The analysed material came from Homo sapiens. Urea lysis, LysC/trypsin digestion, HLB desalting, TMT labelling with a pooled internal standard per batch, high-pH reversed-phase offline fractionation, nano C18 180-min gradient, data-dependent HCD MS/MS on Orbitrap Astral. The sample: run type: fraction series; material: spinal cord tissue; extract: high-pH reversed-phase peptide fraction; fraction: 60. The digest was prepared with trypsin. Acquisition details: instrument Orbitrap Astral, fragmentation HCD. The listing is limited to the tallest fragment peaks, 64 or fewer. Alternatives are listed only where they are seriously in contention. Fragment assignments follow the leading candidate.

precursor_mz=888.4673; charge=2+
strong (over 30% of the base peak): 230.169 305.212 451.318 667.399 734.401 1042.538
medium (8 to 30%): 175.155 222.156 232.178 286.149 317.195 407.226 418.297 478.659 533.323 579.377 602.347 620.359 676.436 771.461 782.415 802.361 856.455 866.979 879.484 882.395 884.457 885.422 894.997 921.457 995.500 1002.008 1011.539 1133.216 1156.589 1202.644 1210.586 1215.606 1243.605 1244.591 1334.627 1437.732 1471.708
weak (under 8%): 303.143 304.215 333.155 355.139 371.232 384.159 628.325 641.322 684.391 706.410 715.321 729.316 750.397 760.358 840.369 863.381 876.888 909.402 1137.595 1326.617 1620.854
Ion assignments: 451.318 [y1 +K(tmtpro)], 667.399 [y3 +TD], 782.415 [y4 +D], 1042.538 [y6 +PY], 1156.589 [y7 +N], 1243.605 [y8 +S], 418.297 [b1 +(tmtpro)-I], 533.323 [b2 +D], 620.359 [b3 +S], 734.401 [b4 +N], 1210.586 [b8], 602.347 [b3-H2O], 305.212 [intact tag]
Candidate: (tmtpro)-IDSNPYDTDK(tmtpro)
Reliability: confident
Modifications: a TMTpro tag on the N-terminus and a TMTpro tag on K10
Molecular formula: C65[13C]14H124N14[15N]4O27
Precursor mass error: -1.9 ppm
Source protein: Vesicle-fusing ATPase (NSF, P46459)
Position in protein: 107-116
Measured neutral mass: 1774.920 Da